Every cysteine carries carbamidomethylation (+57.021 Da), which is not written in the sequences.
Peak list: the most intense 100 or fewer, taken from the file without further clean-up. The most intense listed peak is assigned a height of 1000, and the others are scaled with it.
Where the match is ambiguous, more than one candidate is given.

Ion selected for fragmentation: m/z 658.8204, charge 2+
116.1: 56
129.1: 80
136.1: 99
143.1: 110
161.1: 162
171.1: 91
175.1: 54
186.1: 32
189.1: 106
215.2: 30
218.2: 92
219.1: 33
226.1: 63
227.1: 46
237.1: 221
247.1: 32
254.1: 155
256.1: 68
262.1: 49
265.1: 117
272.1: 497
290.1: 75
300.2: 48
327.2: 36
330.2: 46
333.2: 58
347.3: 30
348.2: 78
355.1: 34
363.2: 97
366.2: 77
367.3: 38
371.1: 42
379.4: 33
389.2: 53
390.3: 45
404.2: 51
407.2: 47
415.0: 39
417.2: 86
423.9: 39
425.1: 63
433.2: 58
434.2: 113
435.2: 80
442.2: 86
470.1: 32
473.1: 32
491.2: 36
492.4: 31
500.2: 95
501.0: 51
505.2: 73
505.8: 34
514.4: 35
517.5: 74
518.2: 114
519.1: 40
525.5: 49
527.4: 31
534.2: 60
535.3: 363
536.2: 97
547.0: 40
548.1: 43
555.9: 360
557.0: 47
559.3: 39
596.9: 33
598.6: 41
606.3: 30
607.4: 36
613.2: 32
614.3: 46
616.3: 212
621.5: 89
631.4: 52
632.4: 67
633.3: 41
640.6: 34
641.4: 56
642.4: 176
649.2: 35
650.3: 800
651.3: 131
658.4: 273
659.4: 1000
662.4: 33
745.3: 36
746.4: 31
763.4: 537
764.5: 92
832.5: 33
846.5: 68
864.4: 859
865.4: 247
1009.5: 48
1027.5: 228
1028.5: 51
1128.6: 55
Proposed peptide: STTYTLDTATSR
Reliability: 99%
Chemical formula: C54H89N15O23; Backbone bonds with an ion: 9 of 11; Measured neutral mass: 1315.626 Da; Order not shown by the fragments: S1-T2, T10-S11
What each peak is: Imm-Y 136.1 | a2 161.1 | b2-H2O 171.1 | y1 175.1 | b2 189.1 | b3-H2O 272.1 | b3 290.1 | y3 363.2 | y4-NH3 417.2 | a4 425.1 | y4 434.2 | y5-NH3 518.2 | y5-NH3+i 519.1 | y5 535.3 | y10-H2O²⁺ 555.9 | y6-H2O 632.4 | y6 650.3 | y6+i 651.3 | y7-H2O 745.3 | y7 763.4 | y7+i 764.5 | y8-H2O 846.5 | y8 864.4 | y9-H2O 1009.5 | y9 1027.5 | y9+i 1028.5 | y10 1128.6

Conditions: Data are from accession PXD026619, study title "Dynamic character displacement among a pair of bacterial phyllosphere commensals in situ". The study's record names Rhizobium sp. Leaf68 and Sphingomonas sp. Leaf257. The proteins were cleaved with trypsin. Precursors were fragmented using HCD; instrument: Orbitrap Fusion. Expect fragment mass errors of up to 0.5 m/z.